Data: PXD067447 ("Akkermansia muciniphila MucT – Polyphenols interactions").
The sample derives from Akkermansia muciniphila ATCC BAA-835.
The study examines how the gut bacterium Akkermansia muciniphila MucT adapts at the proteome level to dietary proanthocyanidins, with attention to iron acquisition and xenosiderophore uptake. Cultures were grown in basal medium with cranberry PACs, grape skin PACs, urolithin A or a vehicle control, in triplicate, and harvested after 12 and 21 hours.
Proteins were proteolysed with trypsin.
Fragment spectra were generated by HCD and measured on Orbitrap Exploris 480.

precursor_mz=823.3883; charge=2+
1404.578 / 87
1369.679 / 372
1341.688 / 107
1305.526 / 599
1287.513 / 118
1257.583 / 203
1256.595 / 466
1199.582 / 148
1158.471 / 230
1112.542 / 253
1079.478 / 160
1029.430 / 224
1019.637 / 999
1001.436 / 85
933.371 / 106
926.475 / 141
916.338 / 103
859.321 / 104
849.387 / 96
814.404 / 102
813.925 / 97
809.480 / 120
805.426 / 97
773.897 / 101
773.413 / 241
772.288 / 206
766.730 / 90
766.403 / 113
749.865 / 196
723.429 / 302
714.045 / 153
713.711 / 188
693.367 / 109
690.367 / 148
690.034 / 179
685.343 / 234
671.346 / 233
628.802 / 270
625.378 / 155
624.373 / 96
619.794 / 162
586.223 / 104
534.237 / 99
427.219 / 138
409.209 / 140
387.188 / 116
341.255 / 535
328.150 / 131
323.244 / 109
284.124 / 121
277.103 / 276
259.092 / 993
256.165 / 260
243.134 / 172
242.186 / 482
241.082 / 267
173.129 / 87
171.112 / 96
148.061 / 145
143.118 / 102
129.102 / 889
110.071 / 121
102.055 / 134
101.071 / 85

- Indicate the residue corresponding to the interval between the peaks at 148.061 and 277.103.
  Measured gap 129.042 versus residue mass 129.043: a match to glutamate (E).

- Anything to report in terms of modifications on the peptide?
  The answer is no.

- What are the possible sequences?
  #1 LKVPGEGGGMGESGLEE - 99%

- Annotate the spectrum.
  102.055 E immonium, 143.118 internal GL-28, 148.061 y1, 171.112 internal GL, 242.186 b2, 243.134 internal LE, 259.092 y2-18, 277.103 y2, 284.124 internal PGE, 323.244 b3-18, 341.255 b3, 387.188 internal ESGL, 534.237 y5, 619.794 b14-18^2, 624.373 b6, 628.802 b14^2, 685.343 b15^2, 749.865 b16^2, 926.475 b10, 1112.542 b12, 1199.582 b13, 1256.595 b14, 1287.513 y14-18, 1305.526 y14, 1341.688 a15, 1369.679 b15

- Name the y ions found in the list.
  y1, y2, y5 and y14.